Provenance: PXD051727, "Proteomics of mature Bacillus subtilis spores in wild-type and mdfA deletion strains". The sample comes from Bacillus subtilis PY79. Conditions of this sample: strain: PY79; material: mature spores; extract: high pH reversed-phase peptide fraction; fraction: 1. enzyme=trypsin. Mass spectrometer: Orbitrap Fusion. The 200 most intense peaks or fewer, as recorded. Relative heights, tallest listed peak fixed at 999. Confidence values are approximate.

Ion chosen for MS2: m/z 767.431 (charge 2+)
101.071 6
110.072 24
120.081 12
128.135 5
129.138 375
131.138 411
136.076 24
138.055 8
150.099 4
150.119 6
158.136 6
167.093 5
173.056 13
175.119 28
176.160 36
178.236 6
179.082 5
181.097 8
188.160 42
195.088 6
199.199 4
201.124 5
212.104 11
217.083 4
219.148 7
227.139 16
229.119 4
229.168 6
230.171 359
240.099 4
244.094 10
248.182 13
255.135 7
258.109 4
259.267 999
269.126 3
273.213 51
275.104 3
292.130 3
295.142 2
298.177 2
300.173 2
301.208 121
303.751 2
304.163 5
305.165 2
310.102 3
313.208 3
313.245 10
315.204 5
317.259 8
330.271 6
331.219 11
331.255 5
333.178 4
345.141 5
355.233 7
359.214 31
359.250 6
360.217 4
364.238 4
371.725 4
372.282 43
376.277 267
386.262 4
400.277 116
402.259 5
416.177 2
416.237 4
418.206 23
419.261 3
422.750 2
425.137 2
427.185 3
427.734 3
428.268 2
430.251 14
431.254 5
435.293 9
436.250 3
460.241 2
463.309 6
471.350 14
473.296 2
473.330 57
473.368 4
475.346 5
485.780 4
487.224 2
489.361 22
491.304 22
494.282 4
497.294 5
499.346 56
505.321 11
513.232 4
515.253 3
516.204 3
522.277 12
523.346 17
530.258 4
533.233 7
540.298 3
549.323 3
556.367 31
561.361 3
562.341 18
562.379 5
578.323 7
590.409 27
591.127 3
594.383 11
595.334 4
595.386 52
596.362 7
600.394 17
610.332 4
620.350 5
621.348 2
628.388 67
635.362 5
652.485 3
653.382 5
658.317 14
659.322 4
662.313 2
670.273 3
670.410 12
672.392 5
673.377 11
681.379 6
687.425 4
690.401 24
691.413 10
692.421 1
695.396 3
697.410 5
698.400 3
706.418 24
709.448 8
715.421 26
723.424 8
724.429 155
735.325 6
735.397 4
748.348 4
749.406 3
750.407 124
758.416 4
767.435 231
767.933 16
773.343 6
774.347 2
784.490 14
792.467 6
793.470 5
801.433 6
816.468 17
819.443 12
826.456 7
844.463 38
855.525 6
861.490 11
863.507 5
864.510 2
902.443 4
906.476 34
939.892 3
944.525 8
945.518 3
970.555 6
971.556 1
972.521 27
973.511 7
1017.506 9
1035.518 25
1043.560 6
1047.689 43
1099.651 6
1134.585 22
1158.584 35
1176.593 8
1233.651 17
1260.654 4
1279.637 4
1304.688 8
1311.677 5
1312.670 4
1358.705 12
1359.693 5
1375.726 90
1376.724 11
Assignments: 376.277 (y1) | 491.304 (y2) | 562.341 (y3) | 690.401 (y4) | 819.443 (y5) | 906.476 (y6) | 1035.518 (y7) | 1134.585 (y8) | 1233.651 (y9) | 301.208 (b1) | 400.277 (b2) | 499.346 (b3) | 628.388 (b4) | 715.421 (b5) | 844.463 (b6) | 972.521 (b7) | 1043.560 (b8) | 1158.584 (b9) | 359.250 (y1-17) | 473.296 (y2-18) | 672.392 (y4-18) | 673.377 (y4-17) | 801.433 (y5-18) | 1017.506 (y7-18) | 697.410 (b5-18) | 826.456 (b6-18) | 273.213 (a1) | 372.282 (a2) | 471.350 (a3) | 600.394 (a4) | 687.425 (a5) | 816.468 (a6) | 944.525 (a7) | 767.435 (prec^2) | 345.141 (int. SEQ) | 416.177 (int. SEQA) | 101.071 (imm Q) | 230.171 (cleaved tag) | 128.135 (tag reporter) | 129.138 (tag reporter) | 131.138 (tag reporter) | 767.933 (prec^2 M+1)
Candidate sequences: {"[+229.1629]-AVVESEQAN[+0.9840]K[+229.1629]": 0.99}
Modified residues: a TMT 6/10/11-plex tag on the N-terminus, deamidation on N9 and a TMT 6/10/11-plex tag on K10
Chemical formula: C60[13C]8H114N14[15N]2O23
Calculated monoisotopic mass: 1532.8452 Da
Share of listed intensity explained: 50%
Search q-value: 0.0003
Protein: Small ribosomal subunit protein bS1 homolog (ypfD, P38494)
Neutral mass: 1532.847 Da
Order not shown by the fragments: none